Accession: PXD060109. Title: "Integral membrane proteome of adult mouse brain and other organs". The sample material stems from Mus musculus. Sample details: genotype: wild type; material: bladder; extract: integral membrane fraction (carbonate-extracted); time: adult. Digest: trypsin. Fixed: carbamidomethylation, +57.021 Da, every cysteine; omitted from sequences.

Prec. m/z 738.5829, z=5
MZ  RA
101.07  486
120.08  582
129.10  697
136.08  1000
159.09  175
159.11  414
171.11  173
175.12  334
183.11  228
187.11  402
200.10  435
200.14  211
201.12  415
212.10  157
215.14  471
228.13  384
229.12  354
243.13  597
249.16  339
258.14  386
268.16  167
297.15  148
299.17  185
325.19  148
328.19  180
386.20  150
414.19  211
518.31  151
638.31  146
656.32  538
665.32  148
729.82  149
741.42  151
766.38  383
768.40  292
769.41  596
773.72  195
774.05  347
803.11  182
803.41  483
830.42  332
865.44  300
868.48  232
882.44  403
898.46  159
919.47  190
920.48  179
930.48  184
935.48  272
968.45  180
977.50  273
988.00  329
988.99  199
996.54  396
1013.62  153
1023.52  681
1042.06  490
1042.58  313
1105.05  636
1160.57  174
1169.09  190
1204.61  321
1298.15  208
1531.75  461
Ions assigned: 175.12 y1 +R, 518.31 y4 +TNK, 768.40 y6 +SY, 882.44 y7 +N, 1531.75 y12, 766.38 y12++, 830.42 y13++ +K, 988.00 y16++ +DTV, 1023.52 y17++ +A, 1105.05 y18++ +Y, 1169.09 y19++ +Q, 1204.61 y20++ +A, 803.41 y20+++, 865.44 y22+++ +SV, 898.46 y23+++ +V, 243.13 b2 +LE, 656.32 b6, 769.41 b7 +L, 868.48 b8 +V, 996.54 b9 +Q, 1160.57 y19-NH3++, 638.31 b6-H2O, 215.14 a2, 741.42 a7, 159.11 VS-CO internal, 171.11 IG internal, 183.11 TV-H2O internal, 187.11 VS internal, 200.10 AQ internal, 200.14 VQ-CO internal, 201.12 TV internal, 228.13 VQ internal, 229.12 DL internal, 258.14 SVA internal, 299.17 IGQ internal, 328.19 DLV internal, 386.20 SVAQ internal, 101.07 Q immonium, 120.08 F immonium, 136.08 Y immonium
Ranking:
1. LEIGQDLVQVSVAQYADTVKPEFYLNSYTNKR - confident
Formula: C166H258N42O53
Precursor error: -0.1 ppm
Matched intensity: 72%